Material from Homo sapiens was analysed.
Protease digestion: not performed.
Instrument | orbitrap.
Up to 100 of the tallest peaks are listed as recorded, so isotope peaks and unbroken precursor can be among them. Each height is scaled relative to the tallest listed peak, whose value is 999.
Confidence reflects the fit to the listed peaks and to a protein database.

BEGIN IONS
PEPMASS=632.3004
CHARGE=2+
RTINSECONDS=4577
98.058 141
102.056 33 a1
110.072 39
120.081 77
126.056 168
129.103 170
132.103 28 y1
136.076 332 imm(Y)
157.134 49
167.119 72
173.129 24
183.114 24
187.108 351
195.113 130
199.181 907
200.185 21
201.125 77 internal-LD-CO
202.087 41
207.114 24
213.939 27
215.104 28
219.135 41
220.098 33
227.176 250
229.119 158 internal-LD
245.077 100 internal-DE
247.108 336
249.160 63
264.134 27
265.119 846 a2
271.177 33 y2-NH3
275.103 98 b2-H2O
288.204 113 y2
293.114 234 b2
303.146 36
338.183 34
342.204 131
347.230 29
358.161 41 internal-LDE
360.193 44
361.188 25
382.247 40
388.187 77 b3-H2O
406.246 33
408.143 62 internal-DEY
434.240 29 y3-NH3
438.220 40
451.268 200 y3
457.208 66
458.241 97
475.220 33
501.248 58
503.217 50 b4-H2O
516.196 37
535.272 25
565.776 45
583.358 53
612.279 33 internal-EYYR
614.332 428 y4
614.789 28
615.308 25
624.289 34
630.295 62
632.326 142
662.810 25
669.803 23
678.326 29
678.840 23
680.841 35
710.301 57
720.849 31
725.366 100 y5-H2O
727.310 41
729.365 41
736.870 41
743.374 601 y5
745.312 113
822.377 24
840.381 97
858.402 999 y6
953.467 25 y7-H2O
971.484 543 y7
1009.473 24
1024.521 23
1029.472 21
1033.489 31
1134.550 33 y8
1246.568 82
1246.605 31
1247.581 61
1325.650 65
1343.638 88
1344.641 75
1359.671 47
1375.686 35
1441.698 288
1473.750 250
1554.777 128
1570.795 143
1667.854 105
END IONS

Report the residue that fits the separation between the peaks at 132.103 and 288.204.
The gap is 156.101, which matches arginine (R), residue mass 156.101.

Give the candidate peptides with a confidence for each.
EYLDEYYRL, probability 0.99

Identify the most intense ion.
m/z 858.402 is due to y6, that is, the last 6 residues (DEYYRL), charge 1+.

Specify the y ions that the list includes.
y1, y2, y3, y4, y5, y6, y7 and y8.

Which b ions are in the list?
b2.

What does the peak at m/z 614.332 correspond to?
m/z 614.332 represents y4, namely the last 4 residues (YYRL), charge 1+.